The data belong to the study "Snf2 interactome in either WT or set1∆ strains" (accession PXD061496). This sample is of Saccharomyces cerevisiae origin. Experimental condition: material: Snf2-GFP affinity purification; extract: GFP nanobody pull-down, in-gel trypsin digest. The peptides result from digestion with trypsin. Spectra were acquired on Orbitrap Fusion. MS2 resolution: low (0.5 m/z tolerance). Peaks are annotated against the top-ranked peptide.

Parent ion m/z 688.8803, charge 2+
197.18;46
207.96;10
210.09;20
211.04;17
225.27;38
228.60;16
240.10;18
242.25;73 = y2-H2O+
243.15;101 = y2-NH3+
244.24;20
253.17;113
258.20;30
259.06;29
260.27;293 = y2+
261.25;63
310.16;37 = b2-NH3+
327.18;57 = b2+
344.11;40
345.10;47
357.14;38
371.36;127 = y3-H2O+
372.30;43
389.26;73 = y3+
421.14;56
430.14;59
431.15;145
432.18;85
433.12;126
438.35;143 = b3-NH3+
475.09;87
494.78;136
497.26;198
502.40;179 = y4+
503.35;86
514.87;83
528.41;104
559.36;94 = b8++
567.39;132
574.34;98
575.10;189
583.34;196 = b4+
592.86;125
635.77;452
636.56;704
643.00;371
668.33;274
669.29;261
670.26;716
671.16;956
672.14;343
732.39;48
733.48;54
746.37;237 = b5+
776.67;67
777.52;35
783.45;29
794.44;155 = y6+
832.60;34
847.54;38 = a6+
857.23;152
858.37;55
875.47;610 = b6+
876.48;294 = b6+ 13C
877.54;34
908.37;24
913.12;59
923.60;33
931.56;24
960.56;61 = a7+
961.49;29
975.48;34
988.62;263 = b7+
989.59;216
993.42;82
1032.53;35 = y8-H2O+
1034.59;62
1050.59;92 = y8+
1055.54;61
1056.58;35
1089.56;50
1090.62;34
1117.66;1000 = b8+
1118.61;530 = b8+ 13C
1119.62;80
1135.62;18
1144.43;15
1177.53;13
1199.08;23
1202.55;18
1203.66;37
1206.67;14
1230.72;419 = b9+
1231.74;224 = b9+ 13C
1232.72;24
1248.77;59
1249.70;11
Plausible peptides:
- (cam)-LRQQYEIELK 80%
Measured neutral mass: 1375.746 Da